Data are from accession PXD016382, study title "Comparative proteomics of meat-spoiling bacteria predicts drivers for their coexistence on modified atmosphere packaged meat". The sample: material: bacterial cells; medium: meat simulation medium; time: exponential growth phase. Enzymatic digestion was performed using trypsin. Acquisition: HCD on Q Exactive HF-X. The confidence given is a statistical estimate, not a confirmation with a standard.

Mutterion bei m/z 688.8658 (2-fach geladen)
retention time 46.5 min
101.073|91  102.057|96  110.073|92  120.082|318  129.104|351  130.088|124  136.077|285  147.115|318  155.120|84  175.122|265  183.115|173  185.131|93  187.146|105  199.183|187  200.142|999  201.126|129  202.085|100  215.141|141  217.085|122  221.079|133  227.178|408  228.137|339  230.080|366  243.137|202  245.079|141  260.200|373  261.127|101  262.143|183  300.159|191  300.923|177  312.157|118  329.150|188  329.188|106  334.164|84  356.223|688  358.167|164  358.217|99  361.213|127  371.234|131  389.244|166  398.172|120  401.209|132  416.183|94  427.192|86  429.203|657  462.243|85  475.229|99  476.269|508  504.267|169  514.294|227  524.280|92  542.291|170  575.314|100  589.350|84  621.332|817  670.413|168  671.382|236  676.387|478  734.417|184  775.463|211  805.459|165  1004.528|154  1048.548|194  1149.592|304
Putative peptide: NLTDQALPYVDK, 0.99
Elemental formula: C61H97N15O21; Theoretical neutral mass: 1375.6983 Da; Precursor mass error: +13.6 ppm; Bond coverage: 9 of 11; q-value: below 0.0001
Interpreted peaks:
ion	m/z
imm(Q)	101.07
y1-H2O	129.10
y1-NH3	130.09
imm(Y)	136.08
y1	147.12
a2	200.14
b2	228.14
y2	262.14
b3-NH3	312.16
b3	329.19
y3	361.21
internal TDQA	416.18
b4-NH3	427.19
internal PYVD	475.23
y4	524.28
y5	621.33
y6	734.42
y7	805.46
y9	1048.55
y10	1149.59